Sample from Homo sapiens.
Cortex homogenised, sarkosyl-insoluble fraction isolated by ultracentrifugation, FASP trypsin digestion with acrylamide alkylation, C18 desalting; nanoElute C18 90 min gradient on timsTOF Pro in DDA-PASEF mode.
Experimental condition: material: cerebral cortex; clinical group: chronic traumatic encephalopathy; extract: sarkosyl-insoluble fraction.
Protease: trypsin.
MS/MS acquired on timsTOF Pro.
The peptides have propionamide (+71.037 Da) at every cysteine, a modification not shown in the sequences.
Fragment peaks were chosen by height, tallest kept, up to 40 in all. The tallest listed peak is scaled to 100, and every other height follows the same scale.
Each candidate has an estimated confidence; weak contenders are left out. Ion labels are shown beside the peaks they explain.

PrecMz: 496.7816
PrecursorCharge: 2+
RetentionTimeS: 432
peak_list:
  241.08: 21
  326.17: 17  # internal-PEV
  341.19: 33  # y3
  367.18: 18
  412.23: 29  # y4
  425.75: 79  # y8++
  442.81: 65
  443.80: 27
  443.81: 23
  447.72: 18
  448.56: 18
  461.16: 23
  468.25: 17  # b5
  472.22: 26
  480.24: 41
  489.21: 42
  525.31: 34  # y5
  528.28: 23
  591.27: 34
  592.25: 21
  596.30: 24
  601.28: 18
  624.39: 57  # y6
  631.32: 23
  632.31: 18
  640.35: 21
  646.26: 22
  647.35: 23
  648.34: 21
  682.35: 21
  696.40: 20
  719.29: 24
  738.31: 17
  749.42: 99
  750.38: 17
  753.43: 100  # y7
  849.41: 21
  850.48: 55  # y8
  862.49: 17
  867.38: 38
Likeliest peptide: AAPEVIAHGK
Confidence in the match: 99%
Precursor error: +3.6 ppm | Intensity explained: 33% | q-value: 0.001 | Organism: Homo sapiens | Order taken from the database: H8-K10